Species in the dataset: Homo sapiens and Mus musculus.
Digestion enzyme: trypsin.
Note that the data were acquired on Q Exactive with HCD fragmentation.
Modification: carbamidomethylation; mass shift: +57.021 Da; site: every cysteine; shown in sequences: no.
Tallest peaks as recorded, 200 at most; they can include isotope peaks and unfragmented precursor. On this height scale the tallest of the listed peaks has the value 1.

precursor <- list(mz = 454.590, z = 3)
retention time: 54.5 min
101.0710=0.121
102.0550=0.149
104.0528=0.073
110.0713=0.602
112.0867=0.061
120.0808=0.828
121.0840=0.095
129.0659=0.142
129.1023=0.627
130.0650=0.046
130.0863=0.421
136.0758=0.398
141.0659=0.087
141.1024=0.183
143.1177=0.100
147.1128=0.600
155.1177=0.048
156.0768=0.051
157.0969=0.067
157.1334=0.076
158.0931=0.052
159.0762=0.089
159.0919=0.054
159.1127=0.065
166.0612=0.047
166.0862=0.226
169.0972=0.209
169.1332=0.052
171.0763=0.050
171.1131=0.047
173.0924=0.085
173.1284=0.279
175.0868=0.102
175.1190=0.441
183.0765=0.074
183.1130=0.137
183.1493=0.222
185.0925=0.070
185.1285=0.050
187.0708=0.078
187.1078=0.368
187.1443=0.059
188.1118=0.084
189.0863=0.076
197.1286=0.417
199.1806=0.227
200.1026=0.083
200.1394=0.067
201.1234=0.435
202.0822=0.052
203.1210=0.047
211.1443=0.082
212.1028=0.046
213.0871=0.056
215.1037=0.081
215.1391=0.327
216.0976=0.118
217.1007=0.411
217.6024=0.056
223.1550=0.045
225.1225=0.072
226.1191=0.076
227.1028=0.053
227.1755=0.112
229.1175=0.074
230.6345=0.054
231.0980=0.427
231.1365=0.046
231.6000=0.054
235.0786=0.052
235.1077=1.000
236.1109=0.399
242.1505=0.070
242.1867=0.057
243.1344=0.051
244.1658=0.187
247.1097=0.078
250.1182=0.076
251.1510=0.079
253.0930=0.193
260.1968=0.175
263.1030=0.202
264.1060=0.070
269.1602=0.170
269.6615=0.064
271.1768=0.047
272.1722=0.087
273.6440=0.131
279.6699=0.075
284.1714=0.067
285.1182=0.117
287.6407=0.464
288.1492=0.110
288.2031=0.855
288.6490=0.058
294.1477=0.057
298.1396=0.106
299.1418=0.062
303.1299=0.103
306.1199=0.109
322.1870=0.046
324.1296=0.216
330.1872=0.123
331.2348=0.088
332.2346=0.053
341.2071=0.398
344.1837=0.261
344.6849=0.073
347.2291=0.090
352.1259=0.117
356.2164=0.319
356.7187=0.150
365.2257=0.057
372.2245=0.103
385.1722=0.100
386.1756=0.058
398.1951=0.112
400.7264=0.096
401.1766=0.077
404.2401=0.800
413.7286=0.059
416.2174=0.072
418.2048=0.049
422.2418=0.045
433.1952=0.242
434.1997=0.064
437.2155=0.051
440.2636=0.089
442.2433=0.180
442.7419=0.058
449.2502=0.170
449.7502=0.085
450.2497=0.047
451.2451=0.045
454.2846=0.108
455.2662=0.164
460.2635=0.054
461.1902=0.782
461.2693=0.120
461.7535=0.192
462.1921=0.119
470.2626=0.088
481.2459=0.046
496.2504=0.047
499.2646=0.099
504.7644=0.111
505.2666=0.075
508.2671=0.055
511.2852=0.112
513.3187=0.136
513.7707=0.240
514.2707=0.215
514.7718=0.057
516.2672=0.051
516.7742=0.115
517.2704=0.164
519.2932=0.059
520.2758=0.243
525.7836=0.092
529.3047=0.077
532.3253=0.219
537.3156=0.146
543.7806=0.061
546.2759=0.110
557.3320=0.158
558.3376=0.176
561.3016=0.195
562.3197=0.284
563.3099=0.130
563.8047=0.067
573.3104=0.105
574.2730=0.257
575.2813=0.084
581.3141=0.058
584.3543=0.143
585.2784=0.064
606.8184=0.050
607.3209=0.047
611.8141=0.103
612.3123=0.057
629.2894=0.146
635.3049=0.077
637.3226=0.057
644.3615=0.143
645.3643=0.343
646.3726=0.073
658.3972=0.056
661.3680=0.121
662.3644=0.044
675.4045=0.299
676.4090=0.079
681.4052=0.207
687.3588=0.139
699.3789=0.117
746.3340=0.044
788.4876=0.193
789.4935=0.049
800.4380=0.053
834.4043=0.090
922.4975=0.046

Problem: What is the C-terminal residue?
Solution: Lysine (K).

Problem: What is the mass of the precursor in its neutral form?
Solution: That works out to 1360.748 Da: (m/z − 1.00728) × 3.

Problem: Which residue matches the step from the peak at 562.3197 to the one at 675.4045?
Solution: For a gap of 113.0848, the match is leucine or isoleucine (L/I), with residue mass 113.0841.

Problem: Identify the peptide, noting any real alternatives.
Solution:
1) HDAHLLITNSIK (very strong)

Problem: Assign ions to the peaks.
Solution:
110.0713	imm H
129.1023	y1-18
130.0863	y1-17
147.1128	y1
231.0980	b4(2+)
231.6000	b4(2+)+i
242.1867	y2-18
253.0930	b2
260.1968	y2
285.1182	int(TNS-18)
287.6407	b5(2+)
303.1299	int(TNS)
306.1199	b3-18
322.1870	int(AHL)
324.1296	b3
344.1837	b6(2+)
344.6849	b6(2+)+i
347.2291	y3
400.7264	b7(2+)
416.2174	int(ITNS)
433.1952	a4
434.1997	a4+i
437.2155	int(DAHL)
442.2433	b8-18(2+)
442.7419	b8-18(2+)+i
451.2451	b8(2+)
461.1902	b4
461.2693	y4
462.1921	b4+i
499.2646	b9-18(2+)
508.2671	b9(2+)
546.2759	a5
562.3197	y5
574.2730	b5
575.2813	b5+i
675.4045	y6
676.4090	y6+i
687.3588	b6
788.4876	y7
789.4935	y7+i
800.4380	b7

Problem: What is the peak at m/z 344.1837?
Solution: For m/z 344.1837, the assignment is b6(2+): the first 6 residues (HDAHLL), charge 2+.

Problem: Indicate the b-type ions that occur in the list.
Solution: b2, b3, b4, b5, b6, b7, b8 and b9.

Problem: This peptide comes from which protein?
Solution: AP-1 complex subunit gamma-like 2 (AP1G2, O75843, Homo sapiens), residues 98 to 109.

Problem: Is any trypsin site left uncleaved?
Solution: Zero.